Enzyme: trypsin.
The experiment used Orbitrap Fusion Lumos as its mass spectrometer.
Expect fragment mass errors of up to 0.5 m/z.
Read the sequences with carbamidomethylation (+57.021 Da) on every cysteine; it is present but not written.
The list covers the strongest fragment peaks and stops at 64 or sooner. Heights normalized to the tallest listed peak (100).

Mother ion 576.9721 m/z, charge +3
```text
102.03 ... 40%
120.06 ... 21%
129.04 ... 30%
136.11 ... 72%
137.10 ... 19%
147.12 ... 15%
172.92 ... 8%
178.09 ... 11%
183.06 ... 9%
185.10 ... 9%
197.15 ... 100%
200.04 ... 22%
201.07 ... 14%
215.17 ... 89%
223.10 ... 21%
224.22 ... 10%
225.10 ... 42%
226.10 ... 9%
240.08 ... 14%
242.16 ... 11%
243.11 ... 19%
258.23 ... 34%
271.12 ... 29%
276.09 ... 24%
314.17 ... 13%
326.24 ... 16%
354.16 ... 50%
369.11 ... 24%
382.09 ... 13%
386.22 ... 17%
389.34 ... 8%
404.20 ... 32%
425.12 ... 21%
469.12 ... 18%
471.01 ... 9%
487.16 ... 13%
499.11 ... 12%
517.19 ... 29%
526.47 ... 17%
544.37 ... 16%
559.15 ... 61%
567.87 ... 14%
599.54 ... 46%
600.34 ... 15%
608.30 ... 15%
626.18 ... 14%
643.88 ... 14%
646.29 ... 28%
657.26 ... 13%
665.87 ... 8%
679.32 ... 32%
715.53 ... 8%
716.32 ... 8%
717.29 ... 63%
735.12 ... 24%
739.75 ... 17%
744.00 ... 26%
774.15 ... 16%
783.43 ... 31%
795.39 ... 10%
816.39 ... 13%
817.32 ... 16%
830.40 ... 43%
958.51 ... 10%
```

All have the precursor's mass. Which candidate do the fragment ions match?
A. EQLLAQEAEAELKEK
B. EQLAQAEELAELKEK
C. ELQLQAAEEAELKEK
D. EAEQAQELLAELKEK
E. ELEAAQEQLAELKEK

Option E.

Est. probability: 99%
Annotation: 102.03 [a1+], 129.04 [y1-H2O+], 147.12 [y1+], 215.17 [a2+], 243.11 [b2+], 276.09 [y2+], 386.22 [b7++ or y3-H2O+], 404.20 [y3+], 425.12 [b4-H2O+], 517.19 [y4+], 544.37 [y9++], 608.30 [y10++], 643.88 [y11++], 646.29 [y5+], 679.32 [y12++], 717.29 [y6+], 744.00 [y13++], 830.40 [y7+], 958.51 [y8+]